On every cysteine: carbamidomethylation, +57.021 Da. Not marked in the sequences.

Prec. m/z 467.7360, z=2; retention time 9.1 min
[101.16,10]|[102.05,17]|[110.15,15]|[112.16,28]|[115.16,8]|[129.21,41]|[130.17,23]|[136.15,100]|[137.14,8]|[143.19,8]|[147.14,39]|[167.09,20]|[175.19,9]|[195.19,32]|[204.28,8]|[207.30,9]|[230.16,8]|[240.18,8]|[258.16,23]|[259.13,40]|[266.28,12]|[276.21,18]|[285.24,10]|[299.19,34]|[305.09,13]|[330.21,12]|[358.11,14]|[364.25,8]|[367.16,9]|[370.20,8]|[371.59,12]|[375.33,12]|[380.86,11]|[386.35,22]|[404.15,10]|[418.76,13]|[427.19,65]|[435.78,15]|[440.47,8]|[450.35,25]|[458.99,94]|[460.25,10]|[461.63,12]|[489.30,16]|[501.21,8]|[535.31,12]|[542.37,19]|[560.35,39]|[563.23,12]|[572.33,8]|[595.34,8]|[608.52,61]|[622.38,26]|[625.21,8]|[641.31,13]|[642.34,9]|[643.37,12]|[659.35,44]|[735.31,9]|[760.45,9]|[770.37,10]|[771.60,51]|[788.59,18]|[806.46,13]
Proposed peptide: QM[Oxidation]VANVEK - 0.80; or M[Oxidation]QVANIDK - 0.20
The evidence is split between these peptides.
Neutral mass: 933.457 Da
Fragment matches for the leading candidate: parent-H2O 2+ 458.99; y6 or b6 659.35; y1-H2O 129.21; b2-NH3 or y2-NH3 259.13; y5 560.35; y1 147.14; b2-H2O or y2-H2O 258.16; y5-H2O or b5-H2O 542.37; y2 or b2 276.21; y4 489.30; b3-NH3 358.11; b6-H2O 641.31; y7 806.46; y3 or b3 375.33; y6 2+ 330.21; a1 101.16; b7-H2O 770.37; a7 760.45

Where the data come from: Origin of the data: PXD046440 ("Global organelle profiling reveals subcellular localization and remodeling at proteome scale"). Species listed for the study: Homo sapiens and Human coronavirus OC43. Sample details: strain: HEK293; material: cells. Cleaved with trypsin. The instrument in this experiment was Orbitrap Fusion Lumos; ions were fragmented by HCD. Fragment masses are of low resolution, good to about 0.5 m/z.